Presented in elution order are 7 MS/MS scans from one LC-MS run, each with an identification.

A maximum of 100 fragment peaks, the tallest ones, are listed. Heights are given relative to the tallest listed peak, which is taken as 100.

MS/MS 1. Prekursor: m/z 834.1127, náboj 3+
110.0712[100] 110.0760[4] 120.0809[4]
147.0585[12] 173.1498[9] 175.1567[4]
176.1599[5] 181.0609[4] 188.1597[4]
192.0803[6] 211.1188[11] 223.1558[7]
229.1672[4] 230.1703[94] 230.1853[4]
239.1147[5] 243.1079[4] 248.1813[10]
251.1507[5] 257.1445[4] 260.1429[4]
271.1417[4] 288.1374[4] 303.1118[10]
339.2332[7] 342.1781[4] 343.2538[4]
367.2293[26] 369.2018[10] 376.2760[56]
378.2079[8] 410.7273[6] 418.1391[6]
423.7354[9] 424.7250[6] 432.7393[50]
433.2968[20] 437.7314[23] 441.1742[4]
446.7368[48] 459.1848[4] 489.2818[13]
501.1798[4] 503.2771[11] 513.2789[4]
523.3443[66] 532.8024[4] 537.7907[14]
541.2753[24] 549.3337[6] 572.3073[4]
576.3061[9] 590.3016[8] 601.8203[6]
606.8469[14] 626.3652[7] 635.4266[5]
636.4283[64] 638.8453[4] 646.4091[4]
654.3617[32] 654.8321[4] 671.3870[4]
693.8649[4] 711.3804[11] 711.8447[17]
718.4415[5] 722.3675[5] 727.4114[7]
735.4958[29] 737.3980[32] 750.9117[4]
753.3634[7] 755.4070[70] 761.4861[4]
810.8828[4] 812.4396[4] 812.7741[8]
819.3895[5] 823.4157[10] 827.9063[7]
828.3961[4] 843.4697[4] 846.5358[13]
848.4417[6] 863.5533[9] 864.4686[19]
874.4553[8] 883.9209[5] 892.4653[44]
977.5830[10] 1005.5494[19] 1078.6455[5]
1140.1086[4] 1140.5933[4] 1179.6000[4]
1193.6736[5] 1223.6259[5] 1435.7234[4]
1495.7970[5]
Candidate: [+229.1629]-HC[+71.0371]LTHIC[+71.0371]QDTNQVLFK[+229.1629]
Confidence in the match: 0.90
Could also be: none close
Peak identities:
| m/z | ion |
|---|---|
| 110.0712 | imm(H) |
| 120.0809 | imm(F) |
| 211.1188 | TH-CO internal |
| 223.1558 | HI-CO internal |
| 230.1703 | cleaved tag |
| 239.1147 | TH internal |
| 243.1079 | NQ internal |
| 251.1507 | HI internal |
| 260.1429 | C[+71.0371]L-CO internal |
| 271.1417 | b2^2+ |
| 288.1374 | C[+71.0371]L internal |
| 303.1118 | C[+71.0371]Q internal |
| 339.2332 | a1 |
| 342.1781 | NQV internal |
| 367.2293 | b1 |
| 369.2018 | b4-H2O^2+ |
| 376.2760 | y1 |
| 378.2079 | b4^2+ |
| 418.1391 | C[+71.0371]QD internal |
| 437.7314 | b5-H2O^2+ |
| 446.7368 | b5^2+ |
| 459.1848 | QDTN internal |
| 503.2771 | b6^2+ |
| 513.2789 | a2 |
| 523.3443 | y2 |
| 541.2753 | b2 |
| 590.3016 | b7^2+ |
| 626.3652 | a3 |
| 636.4283 | y3 |
| 654.3617 | b3 |
| 711.8447 | b9^2+ |
| 727.4114 | a4 |
| 735.4958 | y4 |
| 737.3980 | b4-H2O |
| 753.3634 | b10-H2O^2+ |
| 755.4070 | b4 |
| 810.8828 | b11-NH3^2+ |
| 819.3895 | b11^2+ |
| 846.5358 | y5-NH3 |
| 863.5533 | y5 |
| 864.4686 | a5 |
| 874.4553 | b5-H2O |
| 892.4653 | b5 |
| 1005.5494 | b6 |
| 1078.6455 | y7 |
| 1179.6000 | b7 |
| 1193.6736 | y8 |

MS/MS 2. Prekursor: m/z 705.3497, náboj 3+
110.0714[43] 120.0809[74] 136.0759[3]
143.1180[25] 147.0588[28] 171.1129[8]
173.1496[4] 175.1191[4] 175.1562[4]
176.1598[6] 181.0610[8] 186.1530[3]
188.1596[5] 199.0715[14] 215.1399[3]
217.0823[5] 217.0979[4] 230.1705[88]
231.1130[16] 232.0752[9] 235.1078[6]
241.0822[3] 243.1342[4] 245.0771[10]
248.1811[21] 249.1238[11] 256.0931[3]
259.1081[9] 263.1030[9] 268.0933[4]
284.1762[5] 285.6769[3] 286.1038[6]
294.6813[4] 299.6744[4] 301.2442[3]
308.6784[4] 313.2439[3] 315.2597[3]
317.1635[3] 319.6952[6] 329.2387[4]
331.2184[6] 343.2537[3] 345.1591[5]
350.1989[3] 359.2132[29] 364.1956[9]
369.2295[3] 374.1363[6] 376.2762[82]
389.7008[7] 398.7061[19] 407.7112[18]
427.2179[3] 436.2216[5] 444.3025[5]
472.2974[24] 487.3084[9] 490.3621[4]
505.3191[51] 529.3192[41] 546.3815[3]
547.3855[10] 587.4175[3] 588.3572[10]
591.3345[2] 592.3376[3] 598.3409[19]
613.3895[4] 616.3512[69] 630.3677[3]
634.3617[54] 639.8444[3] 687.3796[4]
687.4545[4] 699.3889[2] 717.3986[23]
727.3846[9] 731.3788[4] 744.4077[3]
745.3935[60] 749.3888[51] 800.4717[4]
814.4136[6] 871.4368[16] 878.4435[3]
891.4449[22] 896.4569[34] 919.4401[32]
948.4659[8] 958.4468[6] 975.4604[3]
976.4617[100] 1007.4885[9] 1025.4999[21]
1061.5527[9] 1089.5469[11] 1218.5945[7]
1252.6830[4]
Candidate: [+229.1629]-ELGSEC[+71.0371]GIEFDEEK[+229.1629]
Confidence in the match: 0.90
Could also be: none close
Peak identities:
| m/z | ion |
|---|---|
| 120.0809 | imm(F) |
| 143.1180 | LG-CO internal |
| 171.1129 | LG internal |
| 199.0715 | SE-H2O internal |
| 215.1399 | IE-CO internal |
| 217.0823 | SE internal |
| 230.1705 | cleaved tag |
| 232.0752 | C[+71.0371]G internal |
| 235.1078 | FD-CO internal |
| 243.1342 | IE internal |
| 245.0771 | DE internal |
| 263.1030 | FD internal |
| 308.6784 | y3-H2O^2+ |
| 331.2184 | a1 |
| 345.1591 | C[+71.0371]GI internal |
| 359.2132 | b1 |
| 376.2762 | y1 |
| 444.3025 | a2 |
| 472.2974 | b2 |
| 487.3084 | y2-H2O |
| 505.3191 | y2 |
| 529.3192 | b3 |
| 588.3572 | a4 |
| 598.3409 | b4-H2O |
| 616.3512 | b4 |
| 634.3617 | y3 |
| 717.3986 | a5 |
| 727.3846 | b5-H2O |
| 731.3788 | y4-H2O |
| 745.3935 | b5 |
| 749.3888 | y4 |
| 878.4435 | y5-H2O |
| 891.4449 | a6 |
| 896.4569 | y5 |
| 919.4401 | b6 |
| 948.4659 | a7 |
| 958.4468 | b7-H2O |
| 976.4617 | b7 |
| 1007.4885 | y6-H2O |
| 1025.4999 | y6 |
| 1061.5527 | a8 |
| 1089.5469 | b8 |
| 1218.5945 | b9 |

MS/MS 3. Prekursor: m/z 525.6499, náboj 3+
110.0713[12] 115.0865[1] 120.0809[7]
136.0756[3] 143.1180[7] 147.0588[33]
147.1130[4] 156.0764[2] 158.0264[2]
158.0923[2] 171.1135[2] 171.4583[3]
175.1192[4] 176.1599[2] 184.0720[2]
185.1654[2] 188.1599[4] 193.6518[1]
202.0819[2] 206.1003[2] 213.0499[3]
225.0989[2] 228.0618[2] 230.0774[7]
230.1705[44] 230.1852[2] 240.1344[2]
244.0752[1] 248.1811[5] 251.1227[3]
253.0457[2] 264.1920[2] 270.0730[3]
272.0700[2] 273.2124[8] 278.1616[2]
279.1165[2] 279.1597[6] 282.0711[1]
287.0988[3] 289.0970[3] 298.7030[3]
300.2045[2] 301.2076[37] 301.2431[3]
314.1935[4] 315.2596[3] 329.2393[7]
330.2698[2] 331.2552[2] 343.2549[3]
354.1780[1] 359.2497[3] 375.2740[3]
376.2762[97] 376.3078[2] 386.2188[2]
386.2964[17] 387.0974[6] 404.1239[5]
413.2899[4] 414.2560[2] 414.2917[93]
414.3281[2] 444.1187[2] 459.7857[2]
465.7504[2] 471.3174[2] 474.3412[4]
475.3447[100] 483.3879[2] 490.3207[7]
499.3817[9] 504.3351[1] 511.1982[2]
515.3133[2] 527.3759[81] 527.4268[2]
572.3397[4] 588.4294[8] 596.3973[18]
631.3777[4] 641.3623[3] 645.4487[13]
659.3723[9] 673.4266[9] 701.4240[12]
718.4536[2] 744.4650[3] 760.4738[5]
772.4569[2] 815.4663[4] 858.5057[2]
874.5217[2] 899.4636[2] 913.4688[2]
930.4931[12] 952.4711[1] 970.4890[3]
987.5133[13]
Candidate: [+229.1629]-AILC[+71.0371]NDGLVK[+229.1629]
Confidence in the match: 0.90
Could also be: none close
Peak identities:
| m/z | ion |
|---|---|
| 143.1180 | GL-CO internal |
| 171.1135 | GL internal |
| 202.0819 | ND-CO internal |
| 230.0774 | ND internal |
| 230.1705 | cleaved tag |
| 273.2124 | a1 |
| 287.0988 | NDG internal |
| 289.0970 | C[+71.0371]N internal |
| 301.2076 | b1 |
| 359.2497 | y1-NH3 |
| 376.2762 | y1 |
| 386.2964 | a2 |
| 404.1239 | C[+71.0371]ND internal |
| 414.2917 | b2 |
| 475.3447 | y2 |
| 499.3817 | a3 |
| 527.3759 | b3 |
| 588.4294 | y3 |
| 645.4487 | y4 |
| 673.4266 | a4 |
| 701.4240 | b4 |
| 760.4738 | y5 |
| 815.4663 | b5 |
| 874.5217 | y6 |
| 913.4688 | b6-NH3 |
| 930.4931 | b6 |
| 970.4890 | b7-NH3 |
| 987.5133 | b7 |

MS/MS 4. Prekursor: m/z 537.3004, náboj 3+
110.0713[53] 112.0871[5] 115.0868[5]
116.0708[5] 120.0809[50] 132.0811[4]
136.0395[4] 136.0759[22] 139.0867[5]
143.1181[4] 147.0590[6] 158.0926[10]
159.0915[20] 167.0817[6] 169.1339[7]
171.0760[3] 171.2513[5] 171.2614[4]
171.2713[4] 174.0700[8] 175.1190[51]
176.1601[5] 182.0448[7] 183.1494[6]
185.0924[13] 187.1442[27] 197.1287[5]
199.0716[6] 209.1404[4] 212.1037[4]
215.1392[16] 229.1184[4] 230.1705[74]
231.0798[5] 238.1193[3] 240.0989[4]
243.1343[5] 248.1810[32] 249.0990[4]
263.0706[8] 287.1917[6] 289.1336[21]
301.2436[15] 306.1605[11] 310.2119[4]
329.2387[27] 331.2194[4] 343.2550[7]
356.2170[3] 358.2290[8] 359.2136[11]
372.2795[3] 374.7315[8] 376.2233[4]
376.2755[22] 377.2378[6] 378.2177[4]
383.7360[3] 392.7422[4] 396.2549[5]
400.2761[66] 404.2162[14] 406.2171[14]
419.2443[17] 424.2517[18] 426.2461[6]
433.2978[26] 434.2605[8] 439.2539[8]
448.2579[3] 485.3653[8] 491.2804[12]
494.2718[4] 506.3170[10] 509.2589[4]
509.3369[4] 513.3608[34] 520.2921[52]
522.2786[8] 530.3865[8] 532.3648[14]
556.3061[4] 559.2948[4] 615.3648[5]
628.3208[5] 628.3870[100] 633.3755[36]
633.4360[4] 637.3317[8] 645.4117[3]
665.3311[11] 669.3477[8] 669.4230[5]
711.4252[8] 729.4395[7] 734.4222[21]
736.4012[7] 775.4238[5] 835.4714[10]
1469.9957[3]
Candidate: [TMT6plex]-VALDM[Oxidation]TTLTIMR
Confidence in the match: 0.99
Could also be: none close
Modifications: a TMT 6/10/11-plex tag on the N-terminus and oxidation on M5; Precursor mass error: +0.7 ppm
Peak identities:
| m/z | ion |
|---|---|
| 112.0871 | imm(R-NH3) |
| 158.0926 | y1-NH3 |
| 175.1190 | y1 |
| 230.1705 | cleaved tag |
| 289.1336 | y2-NH3 |
| 301.2436 | a1 |
| 306.1605 | y2 |
| 329.2387 | b1 |
| 372.2795 | a2 |
| 400.2761 | b2 |
| 419.2443 | y3 |
| 485.3653 | a3 |
| 513.3608 | b3 |
| 520.2921 | y4 |
| 615.3648 | y5-H2O |
| 628.3870 | b4 |
| 633.3755 | y5 |
| 711.4252 | b5-CH4SO |
| 734.4222 | y6 |
| 775.4238 | b5 |
| 835.4714 | y7 |

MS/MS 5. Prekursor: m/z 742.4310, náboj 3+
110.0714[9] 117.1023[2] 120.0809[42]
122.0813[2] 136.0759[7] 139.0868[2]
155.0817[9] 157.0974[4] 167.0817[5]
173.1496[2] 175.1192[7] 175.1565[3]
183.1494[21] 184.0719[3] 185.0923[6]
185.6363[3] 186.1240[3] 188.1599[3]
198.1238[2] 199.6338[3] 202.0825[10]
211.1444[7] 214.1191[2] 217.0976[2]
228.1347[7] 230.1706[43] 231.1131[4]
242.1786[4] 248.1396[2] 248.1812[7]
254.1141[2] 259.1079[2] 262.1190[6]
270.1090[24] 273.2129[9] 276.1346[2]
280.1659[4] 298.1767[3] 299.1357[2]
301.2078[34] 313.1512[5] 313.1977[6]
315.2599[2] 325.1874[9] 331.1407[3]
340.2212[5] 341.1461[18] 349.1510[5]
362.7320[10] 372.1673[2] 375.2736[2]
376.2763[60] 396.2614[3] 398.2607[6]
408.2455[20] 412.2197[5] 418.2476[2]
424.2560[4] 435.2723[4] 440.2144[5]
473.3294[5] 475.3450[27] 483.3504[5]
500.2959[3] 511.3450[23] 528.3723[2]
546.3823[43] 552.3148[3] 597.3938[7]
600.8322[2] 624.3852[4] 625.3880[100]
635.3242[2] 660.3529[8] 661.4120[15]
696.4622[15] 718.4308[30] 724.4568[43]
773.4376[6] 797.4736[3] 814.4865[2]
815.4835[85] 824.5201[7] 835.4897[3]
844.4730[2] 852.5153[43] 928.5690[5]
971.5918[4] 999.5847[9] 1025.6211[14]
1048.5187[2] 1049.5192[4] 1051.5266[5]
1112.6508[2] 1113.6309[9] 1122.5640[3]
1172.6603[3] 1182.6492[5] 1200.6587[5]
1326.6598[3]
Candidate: [TMT6plex]-APLNVQFNSPLPGDAVK[TMT6plex]
Confidence in the match: 0.99
Could also be: none close
Modifications: a TMT 6/10/11-plex tag on the N-terminus and a TMT 6/10/11-plex tag on K17; Precursor mass error: +4.1 ppm
Peak identities:
| m/z | ion |
|---|---|
| 120.0809 | imm(F) |
| 155.0817 | PG internal |
| 157.0974 | SP-CO internal |
| 167.0817 | SP-H2O internal |
| 183.1494 | PL-CO internal |
| 184.0719 | NS-H2O internal |
| 185.0923 | SP internal |
| 186.1240 | NV-CO internal |
| 202.0825 | NS internal |
| 211.1444 | PL internal |
| 214.1191 | NV internal |
| 228.1347 | LN internal |
| 230.1706 | cleaved tag |
| 248.1396 | QF-CO internal |
| 262.1190 | FN internal |
| 270.1090 | PGD internal |
| 273.2129 | a1 |
| 276.1346 | QF internal |
| 280.1659 | SPL-H2O internal |
| 298.1767 | SPL internal |
| 299.1357 | NSP internal |
| 301.2078 | b1 |
| 325.1874 | PLN internal |
| 331.1407 | FNS-H2O internal |
| 341.1461 | PGDA internal |
| 349.1510 | FNS internal |
| 376.2763 | y1 |
| 398.2607 | b2 |
| 408.2455 | y6^2+ |
| 412.2197 | NSPL internal |
| 424.2560 | PLNV internal |
| 440.2144 | PGDAV internal |
| 475.3450 | y2 |
| 483.3504 | a3 |
| 511.3450 | b3 |
| 528.3723 | y3-H2O |
| 546.3823 | y3 |
| 552.3148 | PLNVQ internal |
| 597.3938 | a4 |
| 625.3880 | b4 |
| 661.4120 | y4 |
| 696.4622 | a5 |
| 718.4308 | y5 |
| 724.4568 | b5 |
| 797.4736 | y6-H2O |
| 815.4835 | y6 |
| 824.5201 | a6 |
| 835.4897 | b6-NH3 |
| 852.5153 | b6 |
| 928.5690 | y7 |
| 971.5918 | a7 |
| 999.5847 | b7 |
| 1025.6211 | y8 |
| 1112.6508 | y9 |
| 1113.6309 | b8 |
| 1172.6603 | a9 |
| 1182.6492 | b9-H2O |
| 1200.6587 | b9 |

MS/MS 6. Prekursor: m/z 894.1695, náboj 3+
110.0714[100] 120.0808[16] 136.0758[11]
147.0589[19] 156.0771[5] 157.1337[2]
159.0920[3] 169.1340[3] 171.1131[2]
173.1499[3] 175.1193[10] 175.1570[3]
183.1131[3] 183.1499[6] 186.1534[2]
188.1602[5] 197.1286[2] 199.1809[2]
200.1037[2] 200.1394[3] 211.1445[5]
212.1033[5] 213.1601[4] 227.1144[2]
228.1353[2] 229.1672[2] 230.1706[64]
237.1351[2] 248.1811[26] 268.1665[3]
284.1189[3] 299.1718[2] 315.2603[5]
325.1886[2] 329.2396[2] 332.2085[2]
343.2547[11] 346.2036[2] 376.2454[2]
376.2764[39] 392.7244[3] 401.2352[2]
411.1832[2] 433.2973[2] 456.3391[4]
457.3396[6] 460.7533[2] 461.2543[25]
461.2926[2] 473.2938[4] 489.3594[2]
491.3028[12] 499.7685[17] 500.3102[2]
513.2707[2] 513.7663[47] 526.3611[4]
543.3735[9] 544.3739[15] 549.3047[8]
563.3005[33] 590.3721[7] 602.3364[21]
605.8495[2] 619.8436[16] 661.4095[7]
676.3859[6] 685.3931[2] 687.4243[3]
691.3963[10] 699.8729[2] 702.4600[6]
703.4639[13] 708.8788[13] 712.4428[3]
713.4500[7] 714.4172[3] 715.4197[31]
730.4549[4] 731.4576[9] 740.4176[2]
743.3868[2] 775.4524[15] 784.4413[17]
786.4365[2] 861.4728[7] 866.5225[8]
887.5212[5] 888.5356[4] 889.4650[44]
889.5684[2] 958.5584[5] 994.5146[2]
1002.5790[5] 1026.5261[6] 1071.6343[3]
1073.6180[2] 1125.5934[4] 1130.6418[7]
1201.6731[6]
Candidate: [+229.1629]-GSVEIC[+71.0371]HVLLQAGANINAVDK[+229.1629]
Confidence in the match: 0.90
Could also be: none close
Peak identities:
| m/z | ion |
|---|---|
| 110.0714 | imm(H) |
| 171.1131 | AV internal |
| 200.1037 | QA internal |
| 200.1394 | NI-CO internal |
| 213.1601 | VL internal |
| 228.1353 | NI internal |
| 230.1706 | cleaved tag |
| 237.1351 | HV internal |
| 299.1718 | ANI internal |
| 376.2764 | y1 |
| 411.1832 | C[+71.0371]HV internal |
| 473.2938 | b3 |
| 491.3028 | y2 |
| 513.7663 | b7^2+ |
| 563.3005 | b8^2+ |
| 590.3721 | y3 |
| 602.3364 | b4 |
| 619.8436 | b9^2+ |
| 661.4095 | y4 |
| 676.3859 | b10^2+ |
| 687.4243 | a5 |
| 715.4197 | b5 |
| 740.4176 | b11^2+ |
| 775.4524 | y5 |
| 861.4728 | a6 |
| 887.5212 | y15-H2O^2+ |
| 888.5356 | y6 |
| 889.4650 | b6 |
| 1002.5790 | y7 |
| 1026.5261 | b7 |
| 1073.6180 | y8 |
| 1125.5934 | b8 |
| 1130.6418 | y9 |
| 1201.6731 | y10 |

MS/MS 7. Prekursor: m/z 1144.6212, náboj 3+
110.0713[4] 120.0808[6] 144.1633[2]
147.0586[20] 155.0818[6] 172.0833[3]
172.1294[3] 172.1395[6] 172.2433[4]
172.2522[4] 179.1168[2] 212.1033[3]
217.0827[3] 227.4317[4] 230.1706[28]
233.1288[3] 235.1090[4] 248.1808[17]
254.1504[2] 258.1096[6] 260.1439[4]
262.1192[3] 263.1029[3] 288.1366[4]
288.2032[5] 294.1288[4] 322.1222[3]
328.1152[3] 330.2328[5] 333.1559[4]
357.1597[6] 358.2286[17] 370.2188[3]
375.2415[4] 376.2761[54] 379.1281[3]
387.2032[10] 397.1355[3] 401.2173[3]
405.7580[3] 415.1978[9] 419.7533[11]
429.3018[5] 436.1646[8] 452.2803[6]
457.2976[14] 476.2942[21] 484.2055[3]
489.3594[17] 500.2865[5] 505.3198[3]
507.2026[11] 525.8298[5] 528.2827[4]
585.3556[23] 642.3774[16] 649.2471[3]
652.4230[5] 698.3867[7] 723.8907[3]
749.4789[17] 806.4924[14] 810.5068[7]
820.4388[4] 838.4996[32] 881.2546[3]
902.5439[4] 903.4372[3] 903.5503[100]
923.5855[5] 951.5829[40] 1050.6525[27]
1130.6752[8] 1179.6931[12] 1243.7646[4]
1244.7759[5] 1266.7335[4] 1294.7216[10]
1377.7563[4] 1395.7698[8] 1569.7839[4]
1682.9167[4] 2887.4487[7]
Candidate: [+229.1629]-QVQGPVLVEDTC[+71.0371]LC[+71.0371]FNALGGLPGPYIK[+229.1629]
Confidence in the match: 0.90
Could also be: none close
Peak identities:
| m/z | ion |
|---|---|
| 120.0808 | imm(F) |
| 155.0818 | GP internal |
| 217.0827 | DT internal |
| 230.1706 | cleaved tag |
| 254.1504 | GPV internal |
| 260.1439 | C[+71.0371]L-CO internal |
| 262.1192 | FN internal |
| 288.1366 | C[+71.0371]L internal |
| 294.1288 | C[+71.0371]F-CO internal |
| 322.1222 | C[+71.0371]F internal |
| 330.2328 | a1 |
| 333.1559 | FNA internal |
| 358.2286 | b1 |
| 375.2415 | y4^2+ |
| 376.2761 | y1 |
| 415.1978 | PGPY internal |
| 429.3018 | a2 |
| 436.1646 | C[+71.0371]FN internal |
| 452.2803 | y6^2+ |
| 457.2976 | b2 |
| 489.3594 | y2 |
| 507.2026 | C[+71.0371]FNA internal |
| 528.2827 | PGPYI internal |
| 585.3556 | b3 |
| 642.3774 | b4 |
| 652.4230 | y3 |
| 749.4789 | y4 |
| 806.4924 | y5 |
| 810.5068 | a6 |
| 838.4996 | b6 |
| 903.5503 | y6 |
| 923.5855 | a7 |
| 951.5829 | b7 |
| 1050.6525 | b8 |
| 1130.6752 | y9 |
| 1179.6931 | b9 |
| 1243.7646 | y10 |
| 1244.7759 | y10 isotope |
| 1266.7335 | a10 |
| 1294.7216 | b10 |
| 1377.7563 | b11-H2O |
| 1395.7698 | b11 |

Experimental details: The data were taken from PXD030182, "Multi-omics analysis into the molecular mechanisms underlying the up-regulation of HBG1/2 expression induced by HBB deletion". The sample analysed here came from Homo sapiens. Experimental condition: strain: HUDEP2; material: cells; mixed conditions: wild type and HBB knockout. The sample was digested using trypsin. Data were collected with HCD fragmentation on LTQ Orbitrap.